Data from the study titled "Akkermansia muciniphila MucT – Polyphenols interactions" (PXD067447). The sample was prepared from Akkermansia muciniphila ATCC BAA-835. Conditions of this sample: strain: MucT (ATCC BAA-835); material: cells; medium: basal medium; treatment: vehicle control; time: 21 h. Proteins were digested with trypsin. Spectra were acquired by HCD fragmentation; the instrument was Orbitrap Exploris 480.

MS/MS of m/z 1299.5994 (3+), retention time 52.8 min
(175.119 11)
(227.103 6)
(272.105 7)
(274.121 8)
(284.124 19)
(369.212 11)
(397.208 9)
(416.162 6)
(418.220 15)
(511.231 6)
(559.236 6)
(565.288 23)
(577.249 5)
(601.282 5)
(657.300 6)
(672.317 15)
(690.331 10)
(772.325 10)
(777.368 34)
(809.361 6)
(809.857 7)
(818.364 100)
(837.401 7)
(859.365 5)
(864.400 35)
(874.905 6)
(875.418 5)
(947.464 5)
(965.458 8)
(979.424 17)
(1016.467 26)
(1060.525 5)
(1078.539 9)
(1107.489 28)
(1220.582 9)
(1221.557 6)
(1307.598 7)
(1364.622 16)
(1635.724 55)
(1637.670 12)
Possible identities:
1. AMAMATLFQLQDQLSDTPEGLPC(+71.04)GSIQDSPDFGWR (prob. 0.75)
Fragment assignments:
(175.119 11) "y1"
(227.103 6) "int. PE"
(272.105 7) "int. PC(+71.04)"
(274.121 8) "b3"
(284.124 19) "int. PEG"
(369.212 11) "unknown"
(397.208 9) "int. PEGL"
(416.162 6) "int. PC(+71.04)GS"
(418.220 15) "y3"
(511.231 6) "unknown"
(559.236 6) "b6-H2O"
(565.288 23) "y4"
(577.249 5) "b6"
(601.282 5) "unknown"
(657.300 6) "int. PC(+71.04)GSIQ"
(672.317 15) "b7-H2O"
(690.331 10) "b7"
(772.325 10) "unknown"
(777.368 34) "y6"
(809.361 6) "y14-H2O²⁺"
(809.857 7) "y14-NH3²⁺"
(818.364 100) "y14²⁺"
(837.401 7) "b8"
(859.365 5) "unknown"
(864.400 35) "y7"
(874.905 6) "y15²⁺"
(875.418 5) "unknown"
(947.464 5) "unknown"
(965.458 8) "b9"
(979.424 17) "y8"
(1016.467 26) "y18²⁺"
(1060.525 5) "b10-H2O"
(1078.539 9) "b10"
(1107.489 28) "y9"
(1220.582 9) "y10"
(1221.557 6) "unknown"
(1307.598 7) "y11"
(1364.622 16) "y12"
(1635.724 55) "y14"
(1637.670 12) "unknown"